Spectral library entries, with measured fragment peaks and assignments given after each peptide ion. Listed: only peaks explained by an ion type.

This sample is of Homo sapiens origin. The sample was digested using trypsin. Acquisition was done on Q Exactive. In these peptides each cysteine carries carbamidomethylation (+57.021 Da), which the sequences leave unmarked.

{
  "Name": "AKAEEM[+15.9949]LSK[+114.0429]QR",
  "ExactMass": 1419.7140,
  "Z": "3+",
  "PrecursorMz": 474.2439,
  "msms": [[175.12, 232, "y1"], [200.14, 259, "b2"], [303.18, 268, "y2"], [338.65, 229, "b6^2"], [529.26, 178, "b5"], [545.32, 211, "y3"], [567.27, 152, "y8-NH3^2"], [612.30, 250, "b6-CH4SO"], [632.35, 999, "y4"], [745.43, 393, "y5"]]
}
Reliability: 99%